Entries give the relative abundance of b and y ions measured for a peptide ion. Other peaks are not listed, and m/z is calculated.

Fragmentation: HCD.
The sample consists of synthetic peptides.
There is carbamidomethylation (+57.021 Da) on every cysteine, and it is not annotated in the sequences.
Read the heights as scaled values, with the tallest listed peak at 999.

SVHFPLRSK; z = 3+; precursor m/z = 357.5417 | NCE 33
147.1128 40 y1
187.1077 40 b2
234.1448 40 y2
300.6950 290 y5^2+
324.1666 140 b3
374.2292 60 y6^2+
390.2459 110 y3
442.7587 50 y7^2+
471.2350 20 b4
503.3300 200 y4
600.3828 999 y5
747.4512 270 y6

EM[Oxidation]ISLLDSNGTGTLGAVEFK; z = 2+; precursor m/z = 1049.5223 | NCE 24
147.1128 70 y1
277.0853 430 b2
294.1812 290 y2
390.1693 310 b3
423.2238 380 y3
477.2014 180 b4
522.2922 260 y4
590.2854 250 b5
593.3293 90 y5
650.3508 490 y6
703.3695 200 b6
754.8832 20 y15^2+
763.4349 190 y7
811.4252 30 y16^2+
818.3964 120 b7
854.9412 20 y17^2+
864.4825 90 y8
905.4285 50 b8
911.4833 60 y18^2+
921.5040 290 y9
1019.4714 40 b9
1022.5517 120 y10
1076.4928 20 b10
1079.5731 380 y11
1177.5405 40 b11
1193.6161 250 y12
1234.5620 10 b12
1280.6481 480 y13
1335.6096 20 b13
1395.6750 999 y14
1448.6937 30 b14
1505.7152 10 b15
1508.7592 629 y15
1576.7523 30 b16
1621.8431 210 y16
1675.8207 50 b17
1708.8752 250 y17
1804.8633 20 b18
1821.9592 80 y18

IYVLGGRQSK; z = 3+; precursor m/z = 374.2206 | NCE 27
147.1128 40 y1
234.1448 20 y2
277.1547 140 b2
288.1666 10 y5^2+
316.6774 150 y6^2+
373.2194 749 y7^2+
376.2231 20 b3
422.7536 559 y8^2+
504.2853 390 y9^2+
575.3260 70 y5
632.3475 999 y6
745.4315 849 y7
844.4999 50 y8

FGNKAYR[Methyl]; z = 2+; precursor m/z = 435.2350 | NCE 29
189.1346 300 y1
205.0972 250 b2
276.1686 130 y4^2+
319.1401 110 b3
333.1901 440 y5^2+
352.1979 260 y2
361.7008 779 y6^2+
423.2350 999 y3
518.2722 30 b5
551.3300 470 y4
665.3729 250 y5
722.3944 330 y6

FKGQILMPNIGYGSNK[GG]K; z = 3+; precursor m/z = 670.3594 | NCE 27
147.1128 40 y1
276.1707 70 b2
344.2130 30 b6^2+
389.2507 50 y2
405.7089 110 y6^2+
434.2196 70 y7^2+
458.2597 20 b8^2+
461.2507 30 b4
490.7616 60 y8^2+
503.2936 50 y3
515.2811 100 b9^2+
571.8232 60 b10^2+
574.3348 130 b5
590.3256 140 y4
596.3094 529 y10^2+
600.3339 40 b11^2+
647.3471 629 y5
661.8297 140 y11^2+
687.4188 200 b6
710.3763 20 b13^2+
718.3718 20 y12^2+
774.9138 20 y13^2+
810.4105 380 y6
818.4593 559 b7
867.4319 999 y7
980.5160 120 y8
1029.5551 380 b9
1094.5588 50 y9
1142.6390 60 b10
1191.6117 140 y10
1199.6605 100 b11
1322.6521 20 y11

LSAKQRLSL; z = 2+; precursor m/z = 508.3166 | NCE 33
132.1019 130 y1
201.1234 290 b2
219.1339 60 y2
342.7112 100 b6^2+
372.7400 170 y6^2+
399.2532 40 b7^2+
408.2585 260 y7^2+
442.7693 130 b8^2+
451.7745 999 y8^2+
488.3191 110 y4
616.3777 509 y5
684.4152 50 b6
744.4727 310 y6
815.5098 490 y7
902.5418 360 y8

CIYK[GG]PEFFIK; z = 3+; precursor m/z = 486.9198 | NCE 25
147.1128 150 y1
260.1969 70 y2
274.1220 300 b2
340.1653 350 b4^2+
388.6916 30 b5^2+
390.7182 400 y6^2+
407.2653 80 y3
437.1853 130 b3
453.2129 50 b6^2+
511.7871 130 y7^2+
526.7471 20 b7^2+
554.3337 290 y4
593.3188 360 y8^2+
600.2813 30 b8^2+
649.8608 20 y9^2+
679.3232 90 b4
683.3763 130 y5
780.4291 999 y6
1052.4869 10 b7
1199.5554 20 b8

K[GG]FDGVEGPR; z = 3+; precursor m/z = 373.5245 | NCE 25
136.5895 60 y2^2+
165.1002 30 y3^2+
175.1190 130 y1
253.1239 20 b3^2+
272.1717 100 y2
281.6346 20 b4^2+
329.1932 649 y3
390.2136 40 b2
458.2358 999 y4
505.2405 60 b3
557.3042 30 y5
562.2620 509 b4
614.3256 80 y6
661.3304 200 b5
729.3526 40 y7

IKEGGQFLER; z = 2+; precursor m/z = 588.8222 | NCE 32
175.1190 70 y1
242.1863 80 b2
304.1616 20 y2
371.2289 70 b3
417.2456 30 y3
532.2802 470 y9^2+
564.3140 40 y4
692.3726 20 y5
749.3940 60 y6
806.4155 390 y7
935.4581 999 y8
1063.5531 50 y9

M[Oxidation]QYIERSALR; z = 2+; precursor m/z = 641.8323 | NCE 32
175.1190 999 y1
276.1013 200 b2
288.2030 70 y2
301.6903 310 y5^2+
359.2401 70 y3
366.2116 40 y6^2+
422.7536 30 y7^2+
439.1646 190 b3
446.2722 180 y4
498.2344 40 b8^2+
504.2853 110 y8^2+
568.3146 180 y9^2+
602.3733 170 y5
995.4615 60 b8
1108.5455 180 b9